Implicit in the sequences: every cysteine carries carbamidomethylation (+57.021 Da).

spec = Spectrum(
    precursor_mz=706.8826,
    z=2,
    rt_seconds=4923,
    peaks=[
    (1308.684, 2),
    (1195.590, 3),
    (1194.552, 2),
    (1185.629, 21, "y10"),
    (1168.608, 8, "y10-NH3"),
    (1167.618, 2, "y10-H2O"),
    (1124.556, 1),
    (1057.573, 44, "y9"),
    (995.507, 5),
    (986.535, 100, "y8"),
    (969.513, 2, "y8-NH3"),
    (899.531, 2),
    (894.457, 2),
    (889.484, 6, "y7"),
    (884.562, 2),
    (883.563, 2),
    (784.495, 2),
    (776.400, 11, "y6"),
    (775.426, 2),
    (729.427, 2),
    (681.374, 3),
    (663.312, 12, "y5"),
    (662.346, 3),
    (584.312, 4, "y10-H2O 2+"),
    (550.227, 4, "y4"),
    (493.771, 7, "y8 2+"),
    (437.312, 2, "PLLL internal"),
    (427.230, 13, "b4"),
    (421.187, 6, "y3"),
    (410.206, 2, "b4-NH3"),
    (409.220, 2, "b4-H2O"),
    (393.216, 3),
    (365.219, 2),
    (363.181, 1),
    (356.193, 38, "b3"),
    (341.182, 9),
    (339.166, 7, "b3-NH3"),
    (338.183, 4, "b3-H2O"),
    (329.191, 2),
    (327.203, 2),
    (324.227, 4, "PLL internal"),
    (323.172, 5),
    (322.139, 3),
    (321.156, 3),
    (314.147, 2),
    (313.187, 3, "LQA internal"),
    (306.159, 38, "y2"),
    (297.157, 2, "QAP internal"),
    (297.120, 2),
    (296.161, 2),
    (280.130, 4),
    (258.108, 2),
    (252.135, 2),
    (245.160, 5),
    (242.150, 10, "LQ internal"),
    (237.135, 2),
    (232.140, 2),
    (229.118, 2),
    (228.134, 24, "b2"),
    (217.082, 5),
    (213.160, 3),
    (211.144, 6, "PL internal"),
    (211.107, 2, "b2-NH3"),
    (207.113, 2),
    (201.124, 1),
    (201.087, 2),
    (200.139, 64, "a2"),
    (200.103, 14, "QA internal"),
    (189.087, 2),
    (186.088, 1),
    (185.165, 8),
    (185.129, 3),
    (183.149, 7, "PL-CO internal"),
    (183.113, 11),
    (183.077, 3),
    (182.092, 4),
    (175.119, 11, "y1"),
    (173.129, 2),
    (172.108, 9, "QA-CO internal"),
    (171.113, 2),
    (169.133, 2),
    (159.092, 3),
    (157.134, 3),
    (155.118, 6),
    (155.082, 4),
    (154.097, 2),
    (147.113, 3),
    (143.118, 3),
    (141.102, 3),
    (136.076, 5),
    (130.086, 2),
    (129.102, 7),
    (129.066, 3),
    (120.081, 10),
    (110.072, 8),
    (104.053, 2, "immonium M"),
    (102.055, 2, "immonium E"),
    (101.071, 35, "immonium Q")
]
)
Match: NLQAPLLLEDMR - 99%
Explained intensity: 73%
Cleavages seen: 10 of 11
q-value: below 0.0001
From protein: Ornithine cyclodeaminase/mu-crystallin family protein (MXAN_7058, Q1CWQ2)
Position in protein: 14-25

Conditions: Species: Myxococcus xanthus DK 1622. Experimental condition: strain: DK1622 derivative. Proteolytic enzyme: trypsin. Recorded on Q Exactive.